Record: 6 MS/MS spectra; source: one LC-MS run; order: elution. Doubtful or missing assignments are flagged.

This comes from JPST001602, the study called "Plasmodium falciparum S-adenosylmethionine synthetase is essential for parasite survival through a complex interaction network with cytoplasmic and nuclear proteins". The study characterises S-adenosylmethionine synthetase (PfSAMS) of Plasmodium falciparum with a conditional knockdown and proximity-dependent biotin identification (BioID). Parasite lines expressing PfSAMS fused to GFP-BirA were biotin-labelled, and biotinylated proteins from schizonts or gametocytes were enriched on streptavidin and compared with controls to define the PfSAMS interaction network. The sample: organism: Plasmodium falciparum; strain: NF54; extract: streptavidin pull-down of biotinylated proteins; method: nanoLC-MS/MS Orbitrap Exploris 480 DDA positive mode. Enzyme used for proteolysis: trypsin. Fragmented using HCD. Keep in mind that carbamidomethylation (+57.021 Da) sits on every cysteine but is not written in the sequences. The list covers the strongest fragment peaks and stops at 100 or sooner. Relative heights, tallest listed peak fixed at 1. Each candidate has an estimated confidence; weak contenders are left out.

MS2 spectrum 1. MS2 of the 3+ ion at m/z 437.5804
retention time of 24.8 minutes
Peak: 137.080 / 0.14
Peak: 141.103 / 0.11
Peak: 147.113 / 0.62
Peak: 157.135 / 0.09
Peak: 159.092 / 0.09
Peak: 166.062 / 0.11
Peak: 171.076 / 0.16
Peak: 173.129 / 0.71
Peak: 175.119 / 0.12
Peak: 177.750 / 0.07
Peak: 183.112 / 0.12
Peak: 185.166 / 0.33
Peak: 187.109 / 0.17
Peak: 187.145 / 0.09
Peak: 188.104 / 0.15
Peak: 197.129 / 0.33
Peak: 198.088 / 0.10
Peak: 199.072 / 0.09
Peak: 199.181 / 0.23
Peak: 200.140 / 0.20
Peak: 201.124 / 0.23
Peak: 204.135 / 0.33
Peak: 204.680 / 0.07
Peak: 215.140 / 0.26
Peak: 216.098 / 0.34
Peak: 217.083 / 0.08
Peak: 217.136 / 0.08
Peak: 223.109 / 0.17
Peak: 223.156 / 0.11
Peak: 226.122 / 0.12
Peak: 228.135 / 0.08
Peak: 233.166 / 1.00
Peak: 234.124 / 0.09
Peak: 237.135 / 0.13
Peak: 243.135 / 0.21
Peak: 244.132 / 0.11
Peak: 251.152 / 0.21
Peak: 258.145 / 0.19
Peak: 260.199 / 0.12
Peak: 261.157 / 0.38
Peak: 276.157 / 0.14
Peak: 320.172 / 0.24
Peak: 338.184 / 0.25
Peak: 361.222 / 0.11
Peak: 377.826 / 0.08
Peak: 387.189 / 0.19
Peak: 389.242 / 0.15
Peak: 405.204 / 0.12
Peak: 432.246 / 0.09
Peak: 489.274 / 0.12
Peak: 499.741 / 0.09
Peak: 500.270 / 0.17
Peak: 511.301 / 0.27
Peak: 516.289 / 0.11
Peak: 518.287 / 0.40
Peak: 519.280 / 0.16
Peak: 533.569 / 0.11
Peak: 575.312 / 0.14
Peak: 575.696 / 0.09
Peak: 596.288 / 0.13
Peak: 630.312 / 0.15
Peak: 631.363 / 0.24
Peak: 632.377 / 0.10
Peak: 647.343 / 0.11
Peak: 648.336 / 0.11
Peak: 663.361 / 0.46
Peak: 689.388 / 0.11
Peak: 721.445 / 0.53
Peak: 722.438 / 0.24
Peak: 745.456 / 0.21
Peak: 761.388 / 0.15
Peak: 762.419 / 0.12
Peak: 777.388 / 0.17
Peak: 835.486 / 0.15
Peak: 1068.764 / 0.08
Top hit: FINTNPIHINK (prob. 98%)
Measured neutral mass: 1309.719 Da
Fragment annotation: 147.113 y1, 511.301 y4, 721.445 y6, 361.222 y6++, 835.486 y7, 261.157 b2, 244.132 y2-NH3, 233.166 a2

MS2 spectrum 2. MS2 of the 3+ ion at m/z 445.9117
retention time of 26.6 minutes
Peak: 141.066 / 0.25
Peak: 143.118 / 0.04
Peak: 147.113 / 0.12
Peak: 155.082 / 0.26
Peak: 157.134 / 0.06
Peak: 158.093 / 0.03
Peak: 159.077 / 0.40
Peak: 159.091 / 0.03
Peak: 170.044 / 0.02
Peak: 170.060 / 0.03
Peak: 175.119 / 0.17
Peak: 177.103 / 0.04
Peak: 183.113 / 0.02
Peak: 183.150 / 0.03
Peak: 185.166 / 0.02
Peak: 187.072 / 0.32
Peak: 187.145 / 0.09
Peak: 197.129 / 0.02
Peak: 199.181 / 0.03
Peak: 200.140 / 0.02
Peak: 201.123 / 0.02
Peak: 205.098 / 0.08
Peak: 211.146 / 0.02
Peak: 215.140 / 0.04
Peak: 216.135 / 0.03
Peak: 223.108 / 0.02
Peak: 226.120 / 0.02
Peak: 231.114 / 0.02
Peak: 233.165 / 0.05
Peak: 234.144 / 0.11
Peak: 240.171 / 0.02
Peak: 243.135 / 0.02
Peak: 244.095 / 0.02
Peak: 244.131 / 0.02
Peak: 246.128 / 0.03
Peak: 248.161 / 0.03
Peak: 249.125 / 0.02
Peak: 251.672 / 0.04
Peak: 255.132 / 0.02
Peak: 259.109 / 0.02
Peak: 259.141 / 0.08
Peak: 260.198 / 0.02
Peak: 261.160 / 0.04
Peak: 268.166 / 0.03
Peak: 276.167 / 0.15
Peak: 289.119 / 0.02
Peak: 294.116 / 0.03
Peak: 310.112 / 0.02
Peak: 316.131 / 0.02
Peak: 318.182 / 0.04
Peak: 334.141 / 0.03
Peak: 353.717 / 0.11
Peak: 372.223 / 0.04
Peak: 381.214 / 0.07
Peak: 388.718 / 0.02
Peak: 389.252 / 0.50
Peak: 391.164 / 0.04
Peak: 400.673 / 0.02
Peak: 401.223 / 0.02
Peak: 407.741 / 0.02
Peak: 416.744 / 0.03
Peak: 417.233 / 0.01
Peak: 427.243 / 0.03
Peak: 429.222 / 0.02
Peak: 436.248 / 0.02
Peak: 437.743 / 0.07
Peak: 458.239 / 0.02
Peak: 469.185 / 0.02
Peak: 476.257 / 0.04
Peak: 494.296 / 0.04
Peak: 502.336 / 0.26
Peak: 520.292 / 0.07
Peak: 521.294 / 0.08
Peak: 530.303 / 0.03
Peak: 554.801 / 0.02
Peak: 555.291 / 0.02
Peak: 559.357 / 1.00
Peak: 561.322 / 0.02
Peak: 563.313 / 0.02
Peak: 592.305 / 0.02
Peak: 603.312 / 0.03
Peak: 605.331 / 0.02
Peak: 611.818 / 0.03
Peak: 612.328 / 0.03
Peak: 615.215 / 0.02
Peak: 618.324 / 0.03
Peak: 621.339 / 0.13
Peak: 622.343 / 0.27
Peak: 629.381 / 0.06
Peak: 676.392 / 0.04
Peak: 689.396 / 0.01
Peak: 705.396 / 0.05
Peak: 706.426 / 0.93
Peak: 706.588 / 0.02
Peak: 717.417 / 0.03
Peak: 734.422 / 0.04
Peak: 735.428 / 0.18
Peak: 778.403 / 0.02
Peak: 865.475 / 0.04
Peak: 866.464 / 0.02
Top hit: INDKEIEIFSK (prob. 90%)
Measured neutral mass: 1334.713 Da
Fragment annotation: 147.113 y1, 234.144 y2, 381.214 y3, 494.296 y4, 865.475 y7, 554.801 y9++, 611.818 y10++, 216.135 y2-H2O, 605.331 y5-H2O, 603.312 y10-NH3++, 200.140 a2
Further peaks fit a co-eluting peptide: GEFGIITR [z=2] - 175.119 y1, 187.072 b2, 276.167 y2, 334.141 b3, 389.252 y3, 391.164 b4, 502.336 y4, 559.357 y5, 706.426 y6

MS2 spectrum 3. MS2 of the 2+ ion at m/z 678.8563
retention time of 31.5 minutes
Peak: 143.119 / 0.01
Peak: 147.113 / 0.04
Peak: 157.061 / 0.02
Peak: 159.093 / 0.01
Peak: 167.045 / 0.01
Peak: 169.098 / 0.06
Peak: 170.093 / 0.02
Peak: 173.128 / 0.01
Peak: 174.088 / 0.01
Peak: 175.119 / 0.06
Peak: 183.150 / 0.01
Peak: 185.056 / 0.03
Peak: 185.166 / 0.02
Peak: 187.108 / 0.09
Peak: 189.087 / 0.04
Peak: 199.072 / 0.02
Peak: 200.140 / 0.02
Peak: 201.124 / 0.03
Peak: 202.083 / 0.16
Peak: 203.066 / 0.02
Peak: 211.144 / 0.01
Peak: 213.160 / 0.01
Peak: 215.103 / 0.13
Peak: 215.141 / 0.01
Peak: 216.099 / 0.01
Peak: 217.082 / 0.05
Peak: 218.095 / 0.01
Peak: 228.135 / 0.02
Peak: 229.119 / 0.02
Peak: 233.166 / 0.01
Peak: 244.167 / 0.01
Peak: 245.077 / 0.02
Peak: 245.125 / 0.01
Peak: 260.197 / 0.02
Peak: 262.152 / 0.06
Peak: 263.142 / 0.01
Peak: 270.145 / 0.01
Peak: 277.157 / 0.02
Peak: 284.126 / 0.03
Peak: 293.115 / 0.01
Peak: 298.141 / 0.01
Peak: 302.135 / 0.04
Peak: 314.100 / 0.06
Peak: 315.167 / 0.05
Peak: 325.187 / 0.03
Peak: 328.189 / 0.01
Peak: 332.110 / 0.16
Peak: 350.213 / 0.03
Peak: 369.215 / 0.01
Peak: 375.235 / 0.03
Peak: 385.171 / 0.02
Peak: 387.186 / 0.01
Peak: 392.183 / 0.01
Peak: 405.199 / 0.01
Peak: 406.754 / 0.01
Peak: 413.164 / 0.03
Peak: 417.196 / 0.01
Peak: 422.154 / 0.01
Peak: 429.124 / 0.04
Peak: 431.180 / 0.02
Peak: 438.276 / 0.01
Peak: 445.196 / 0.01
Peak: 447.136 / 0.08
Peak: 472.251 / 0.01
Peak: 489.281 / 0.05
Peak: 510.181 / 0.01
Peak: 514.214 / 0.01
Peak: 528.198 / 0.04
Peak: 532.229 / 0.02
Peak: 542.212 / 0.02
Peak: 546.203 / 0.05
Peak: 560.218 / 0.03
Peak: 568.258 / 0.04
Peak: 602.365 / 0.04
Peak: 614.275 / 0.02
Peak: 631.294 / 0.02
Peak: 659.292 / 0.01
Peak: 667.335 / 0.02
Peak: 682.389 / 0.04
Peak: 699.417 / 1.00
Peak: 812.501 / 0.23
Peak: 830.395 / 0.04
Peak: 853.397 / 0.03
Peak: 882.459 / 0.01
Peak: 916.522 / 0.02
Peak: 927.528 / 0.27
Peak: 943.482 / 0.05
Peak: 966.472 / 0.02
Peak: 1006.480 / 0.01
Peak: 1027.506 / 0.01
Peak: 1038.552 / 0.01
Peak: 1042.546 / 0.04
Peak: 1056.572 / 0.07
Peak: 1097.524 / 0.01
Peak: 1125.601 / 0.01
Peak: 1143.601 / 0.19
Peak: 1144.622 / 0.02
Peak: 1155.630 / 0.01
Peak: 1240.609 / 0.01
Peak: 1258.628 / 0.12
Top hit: SNIVLYVYEEK (prob. 90%)
Measured neutral mass: 1355.698 Da
Fragment annotation: 147.113 y1, 405.199 y3, 568.258 y4, 667.335 y5, 830.395 y6, 943.482 y7, 472.251 y7++, 1042.546 y8, 1155.630 y9, 202.083 b2, 315.167 b3, 387.186 y3-H2O, 185.056 b2-NH3, 298.141 b3-NH3, 174.088 a2

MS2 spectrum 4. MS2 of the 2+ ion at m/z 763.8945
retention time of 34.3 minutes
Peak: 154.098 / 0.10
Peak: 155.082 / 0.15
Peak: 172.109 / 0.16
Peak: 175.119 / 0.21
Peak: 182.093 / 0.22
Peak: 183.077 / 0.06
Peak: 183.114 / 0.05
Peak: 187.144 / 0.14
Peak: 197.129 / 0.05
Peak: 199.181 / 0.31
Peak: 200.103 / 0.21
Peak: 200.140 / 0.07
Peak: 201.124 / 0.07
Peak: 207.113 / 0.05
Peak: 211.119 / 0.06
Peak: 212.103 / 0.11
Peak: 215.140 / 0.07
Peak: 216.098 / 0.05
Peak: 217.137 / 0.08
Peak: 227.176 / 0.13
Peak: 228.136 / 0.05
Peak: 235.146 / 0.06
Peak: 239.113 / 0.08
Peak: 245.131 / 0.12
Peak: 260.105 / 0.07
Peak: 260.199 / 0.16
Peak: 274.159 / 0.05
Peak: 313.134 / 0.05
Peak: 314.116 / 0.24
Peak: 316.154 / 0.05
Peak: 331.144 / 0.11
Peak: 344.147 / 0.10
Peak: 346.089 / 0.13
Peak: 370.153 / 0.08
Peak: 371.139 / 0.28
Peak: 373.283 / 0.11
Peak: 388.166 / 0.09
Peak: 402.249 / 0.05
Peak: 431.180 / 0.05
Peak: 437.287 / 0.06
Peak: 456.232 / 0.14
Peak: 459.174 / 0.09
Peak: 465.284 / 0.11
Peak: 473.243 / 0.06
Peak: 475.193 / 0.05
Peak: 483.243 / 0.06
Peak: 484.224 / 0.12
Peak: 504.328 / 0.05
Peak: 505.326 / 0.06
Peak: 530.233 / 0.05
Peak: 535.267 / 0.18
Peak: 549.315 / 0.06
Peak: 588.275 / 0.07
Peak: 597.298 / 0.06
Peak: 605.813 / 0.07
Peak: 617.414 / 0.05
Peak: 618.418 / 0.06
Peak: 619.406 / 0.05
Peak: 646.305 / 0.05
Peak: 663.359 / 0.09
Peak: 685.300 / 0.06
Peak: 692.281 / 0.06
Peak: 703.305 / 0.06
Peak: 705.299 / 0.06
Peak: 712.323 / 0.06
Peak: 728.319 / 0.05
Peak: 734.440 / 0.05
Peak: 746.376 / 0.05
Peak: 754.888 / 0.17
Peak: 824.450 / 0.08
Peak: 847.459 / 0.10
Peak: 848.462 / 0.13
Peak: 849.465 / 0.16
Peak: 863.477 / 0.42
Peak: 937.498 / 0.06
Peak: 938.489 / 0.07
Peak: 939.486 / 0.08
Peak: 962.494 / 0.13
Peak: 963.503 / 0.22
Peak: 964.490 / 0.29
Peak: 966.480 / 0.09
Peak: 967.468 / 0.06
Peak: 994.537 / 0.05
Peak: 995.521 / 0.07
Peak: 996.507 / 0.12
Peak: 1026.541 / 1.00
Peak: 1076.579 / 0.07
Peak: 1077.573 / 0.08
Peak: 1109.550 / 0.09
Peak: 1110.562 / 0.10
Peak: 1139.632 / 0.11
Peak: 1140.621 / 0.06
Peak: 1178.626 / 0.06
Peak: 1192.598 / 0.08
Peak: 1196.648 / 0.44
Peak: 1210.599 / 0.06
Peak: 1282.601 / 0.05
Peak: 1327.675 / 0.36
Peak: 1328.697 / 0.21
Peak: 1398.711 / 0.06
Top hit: QAMGIYVTNFNIR (prob. 99%)
Measured neutral mass: 1525.774 Da
Fragment annotation: 175.119 y1, 402.249 y3, 549.315 y4, 663.359 y5, 863.477 y7, 1026.541 y8, 1139.632 y9, 1196.648 y10, 1327.675 y11, 1398.711 y12, 200.103 b2, 331.144 b3, 388.166 b4, 1178.626 y10-H2O, 182.093 b2-H2O, 183.077 b2-NH3, 313.134 b3-H2O, 314.116 b3-NH3, 370.153 b4-H2O, 371.139 b4-NH3, 483.243 b5-H2O, 484.224 b5-NH3, 646.305 b6-H2O, 172.109 a2, 754.888 precursor-H2O++, 183.114 internal-VT-H2O, 200.140 internal-NI-CO, 201.124 internal-VT, 216.098 internal-TN, 228.136 internal-NI, 260.105 internal-AMG

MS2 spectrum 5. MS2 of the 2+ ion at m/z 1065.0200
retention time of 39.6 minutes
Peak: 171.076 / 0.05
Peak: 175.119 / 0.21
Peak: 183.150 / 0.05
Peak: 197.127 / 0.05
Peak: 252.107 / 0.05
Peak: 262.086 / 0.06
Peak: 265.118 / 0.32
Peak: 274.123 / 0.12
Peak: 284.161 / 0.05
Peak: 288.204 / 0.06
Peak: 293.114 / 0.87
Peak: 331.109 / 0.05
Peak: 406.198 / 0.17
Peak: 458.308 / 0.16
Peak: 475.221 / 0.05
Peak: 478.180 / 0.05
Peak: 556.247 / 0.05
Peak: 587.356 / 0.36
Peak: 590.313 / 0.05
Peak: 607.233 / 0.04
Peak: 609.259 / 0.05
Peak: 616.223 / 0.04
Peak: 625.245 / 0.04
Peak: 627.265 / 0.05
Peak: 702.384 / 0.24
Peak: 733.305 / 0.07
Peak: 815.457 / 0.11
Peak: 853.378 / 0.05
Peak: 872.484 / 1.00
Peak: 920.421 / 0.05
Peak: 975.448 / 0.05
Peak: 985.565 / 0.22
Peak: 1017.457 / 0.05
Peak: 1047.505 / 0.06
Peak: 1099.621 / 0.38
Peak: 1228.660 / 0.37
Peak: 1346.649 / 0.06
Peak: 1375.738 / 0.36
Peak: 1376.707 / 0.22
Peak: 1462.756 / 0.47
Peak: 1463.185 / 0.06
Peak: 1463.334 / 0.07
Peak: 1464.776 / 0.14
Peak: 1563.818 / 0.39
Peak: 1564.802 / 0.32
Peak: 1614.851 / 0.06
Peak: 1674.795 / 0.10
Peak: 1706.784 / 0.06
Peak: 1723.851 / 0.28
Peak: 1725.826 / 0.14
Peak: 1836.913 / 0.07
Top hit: YEICTSFENIGIDEGLLR (prob. 99%)
Measured neutral mass: 2128.025 Da
Fragment annotation: 175.119 y1, 288.204 y2, 458.308 y4, 587.356 y5, 702.384 y6, 815.457 y7, 872.484 y8, 985.565 y9, 1099.621 y10, 1228.660 y11, 1375.738 y12, 1462.756 y13, 1563.818 y14, 1723.851 y15, 1836.913 y16, 293.114 b2, 406.198 b3, 1706.784 y15-NH3, 265.118 a2, 262.086 internal-CT, 274.123 internal-IC

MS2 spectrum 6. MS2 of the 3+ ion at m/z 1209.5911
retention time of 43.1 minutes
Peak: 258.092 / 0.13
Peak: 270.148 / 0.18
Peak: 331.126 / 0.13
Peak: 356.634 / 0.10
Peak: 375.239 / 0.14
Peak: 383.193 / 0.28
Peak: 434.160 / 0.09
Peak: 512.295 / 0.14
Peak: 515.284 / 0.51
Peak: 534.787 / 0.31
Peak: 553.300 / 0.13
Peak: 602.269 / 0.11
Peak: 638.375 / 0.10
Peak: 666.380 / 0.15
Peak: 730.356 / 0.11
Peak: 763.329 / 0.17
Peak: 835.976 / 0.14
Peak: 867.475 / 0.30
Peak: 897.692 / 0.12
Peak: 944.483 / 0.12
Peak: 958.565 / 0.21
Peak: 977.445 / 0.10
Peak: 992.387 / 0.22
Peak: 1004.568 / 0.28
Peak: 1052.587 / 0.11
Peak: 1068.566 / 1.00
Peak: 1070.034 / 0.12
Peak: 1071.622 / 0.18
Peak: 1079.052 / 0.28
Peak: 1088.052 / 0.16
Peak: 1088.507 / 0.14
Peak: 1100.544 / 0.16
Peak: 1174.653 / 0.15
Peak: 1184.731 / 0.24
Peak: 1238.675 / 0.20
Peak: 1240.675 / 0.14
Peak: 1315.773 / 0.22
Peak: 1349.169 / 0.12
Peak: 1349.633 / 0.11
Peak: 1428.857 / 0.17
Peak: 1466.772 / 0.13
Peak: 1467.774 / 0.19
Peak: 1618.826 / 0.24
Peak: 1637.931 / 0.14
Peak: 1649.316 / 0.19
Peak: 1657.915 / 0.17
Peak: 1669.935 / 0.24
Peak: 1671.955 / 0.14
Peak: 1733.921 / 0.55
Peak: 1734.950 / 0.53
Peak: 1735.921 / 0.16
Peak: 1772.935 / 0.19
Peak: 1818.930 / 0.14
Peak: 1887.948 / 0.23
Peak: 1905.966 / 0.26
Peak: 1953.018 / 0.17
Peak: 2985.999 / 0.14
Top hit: NDTPCGSTVGSMVAANLSMPGIDIGIPQLAM[Oxidation]HSIR (prob. 60%)
Measured neutral mass: 3625.751 Da
Fragment annotation: 375.239 y3, 512.295 y4, 1068.566 y9, 534.787 y9++, 1238.675 y11, 1466.772 y13, 867.475 y16++, 331.126 b3, 1004.568 y9-CH4SO, 1669.935 y16-CH4SO, 383.193 internal-PGID, 553.300 internal-PGIDIG, 1467.774 y13 isotope